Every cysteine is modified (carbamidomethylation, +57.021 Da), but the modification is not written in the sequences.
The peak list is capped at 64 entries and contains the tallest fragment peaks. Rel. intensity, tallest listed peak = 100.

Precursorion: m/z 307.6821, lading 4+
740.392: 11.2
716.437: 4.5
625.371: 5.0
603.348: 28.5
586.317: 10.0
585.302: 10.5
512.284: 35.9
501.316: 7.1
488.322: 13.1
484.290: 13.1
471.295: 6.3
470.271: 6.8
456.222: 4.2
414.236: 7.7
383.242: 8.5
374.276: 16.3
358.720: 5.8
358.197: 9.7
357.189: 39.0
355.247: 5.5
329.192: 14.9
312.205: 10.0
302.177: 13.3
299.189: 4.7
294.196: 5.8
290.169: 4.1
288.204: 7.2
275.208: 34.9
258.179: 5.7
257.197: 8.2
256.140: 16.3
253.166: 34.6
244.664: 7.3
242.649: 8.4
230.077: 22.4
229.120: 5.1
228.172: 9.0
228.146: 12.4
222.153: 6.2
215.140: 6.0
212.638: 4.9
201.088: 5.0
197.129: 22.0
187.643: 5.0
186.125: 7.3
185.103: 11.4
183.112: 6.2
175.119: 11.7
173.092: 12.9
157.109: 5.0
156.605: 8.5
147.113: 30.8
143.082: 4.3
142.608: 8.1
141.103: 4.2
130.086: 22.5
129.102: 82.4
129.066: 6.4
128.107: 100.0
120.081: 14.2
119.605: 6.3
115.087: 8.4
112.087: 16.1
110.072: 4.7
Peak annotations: 147.113 [y_1 +K]; 488.322 [y_4 +KVN]; 244.664 [y_4^2]; 294.196 [y_5^2 +V]; 740.392 [b_7]; 290.169 [b_8^3 +K]; 484.290 [b_9^2 +V]; 129.102 [y_1-18]; 130.086 [y_1-17]; 471.295 [y_4-17]
Candidate: QTPKEGVKVNK
Certainty: 90%
Modifications: none
Formula: C53H94N16O17
Theoretical neutral mass: 1226.6983 Da
Intensity explained: 22%
Bond coverage: 5 of 10
Source protein: Succinate--CoA ligase [GDP-forming] subunit beta, mitochondrial (SUCLG2, Q96I99)
Species: Homo sapiens
Observed mass: 1226.699 Da
Order not fixed by the main ion series: Q1-G6

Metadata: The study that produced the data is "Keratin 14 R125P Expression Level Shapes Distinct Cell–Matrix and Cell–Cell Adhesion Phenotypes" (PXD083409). Derived from Homo sapiens. The sample: material: integrin adhesion complexes from keratinocytes; time: 72 h culture; extract: DTBP-crosslinked integrin adhesion complex isolation, in-gel trypsin digestion. The protein sample was treated with trypsin for digestion. The spectra were recorded on Q Exactive HF.